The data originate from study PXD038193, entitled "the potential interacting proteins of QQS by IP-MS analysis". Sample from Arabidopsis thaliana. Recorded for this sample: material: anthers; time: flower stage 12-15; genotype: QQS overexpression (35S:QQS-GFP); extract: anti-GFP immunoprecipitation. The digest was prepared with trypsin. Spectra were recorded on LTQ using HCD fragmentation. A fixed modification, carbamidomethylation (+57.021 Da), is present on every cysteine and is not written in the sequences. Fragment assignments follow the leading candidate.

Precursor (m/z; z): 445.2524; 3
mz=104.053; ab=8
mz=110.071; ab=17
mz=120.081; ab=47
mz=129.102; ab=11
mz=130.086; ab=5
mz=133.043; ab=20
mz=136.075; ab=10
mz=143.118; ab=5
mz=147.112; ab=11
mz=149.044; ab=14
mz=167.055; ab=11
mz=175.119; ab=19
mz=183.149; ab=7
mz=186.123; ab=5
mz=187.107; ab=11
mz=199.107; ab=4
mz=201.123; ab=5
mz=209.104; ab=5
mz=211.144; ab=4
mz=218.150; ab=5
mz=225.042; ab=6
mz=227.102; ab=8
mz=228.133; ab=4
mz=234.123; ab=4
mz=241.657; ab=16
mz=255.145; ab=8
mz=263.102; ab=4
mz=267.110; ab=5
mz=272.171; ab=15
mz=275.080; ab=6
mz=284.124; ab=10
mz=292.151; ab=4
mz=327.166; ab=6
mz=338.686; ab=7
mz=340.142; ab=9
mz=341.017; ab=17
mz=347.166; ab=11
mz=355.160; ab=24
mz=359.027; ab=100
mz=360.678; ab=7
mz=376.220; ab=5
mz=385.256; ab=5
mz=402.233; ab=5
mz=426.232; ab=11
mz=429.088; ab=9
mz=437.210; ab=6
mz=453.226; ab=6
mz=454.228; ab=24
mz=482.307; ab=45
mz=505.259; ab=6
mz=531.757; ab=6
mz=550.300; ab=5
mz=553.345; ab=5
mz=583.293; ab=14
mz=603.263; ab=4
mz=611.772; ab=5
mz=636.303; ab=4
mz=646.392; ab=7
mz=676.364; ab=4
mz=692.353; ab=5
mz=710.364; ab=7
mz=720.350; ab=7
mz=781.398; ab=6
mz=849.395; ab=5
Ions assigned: 175.119: y1 +R; 272.171: y2 +P; 385.256: y3 +L; 482.307: y4 +P; 241.657: y4(2+); 553.345: y5 +A; 209.104: b2 +AH; 340.142: b3 +M; 453.226: b4 +L; 710.364: b7 +LSG; 781.398: b8 +A; 255.145: y2-NH3; 692.353: b7-H2O; 104.053: Imm-M; 110.071: Imm-H
Peptide: AHMLLSGAAPLPR
Est. probability: 0.99
Next best: -
Theoretical neutral mass: 1332.7336 Da
Precursor mass error: +1.3 ppm
Matched intensity: 25%
Bond coverage: 9 of 12
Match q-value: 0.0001
Order not fixed by the main ion series: A1-H2, L5-G7